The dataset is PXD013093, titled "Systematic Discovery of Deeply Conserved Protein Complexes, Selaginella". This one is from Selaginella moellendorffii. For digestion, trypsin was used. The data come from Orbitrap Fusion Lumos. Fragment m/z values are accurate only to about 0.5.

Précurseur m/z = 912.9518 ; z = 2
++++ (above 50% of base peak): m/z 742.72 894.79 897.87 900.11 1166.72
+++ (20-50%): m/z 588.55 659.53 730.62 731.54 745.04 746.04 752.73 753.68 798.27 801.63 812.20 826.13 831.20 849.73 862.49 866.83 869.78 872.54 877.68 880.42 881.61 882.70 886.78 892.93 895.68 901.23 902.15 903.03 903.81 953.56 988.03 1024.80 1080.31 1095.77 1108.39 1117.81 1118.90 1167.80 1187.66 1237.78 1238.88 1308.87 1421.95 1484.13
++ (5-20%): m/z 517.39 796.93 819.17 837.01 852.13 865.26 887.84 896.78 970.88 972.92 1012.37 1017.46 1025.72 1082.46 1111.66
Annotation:
- 517.39: y4+
- 588.55: y5+
- 659.53: y6+
- 730.62: y7+
- 801.63: y8+
- 872.54: y9+
- 1187.66: y12+
- 742.72: y15++
- 953.56: b9+
- 1024.80: b10+
- 1095.77: b11+
- 1166.72: b12+
- 1237.78: b13+
- 1308.87: b14+
- 1421.95: b15+
- 903.81: precursor-H2O++
- 731.54: y7+ isotope
- 1025.72: b10+ isotope
- 1167.80: b12+ isotope
- 1238.88: b13+ isotope
Sequences that fit:
#1 [Acetyl]-ADLPAQEDAAAAAAIQEK | 0.99
Modified residues: acetylation on the N-terminus; Monoisotopic mass: 1823.8901 Da; Precursor mass error: -0.6 ppm; Bond coverage: 9 of 17; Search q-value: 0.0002; Taxon: Selaginella moellendorffii; Observed mass: 1823.889 Da; Order not fixed by the main ion series: A1-L3, P4-Q6, E7-A9, Q16-K18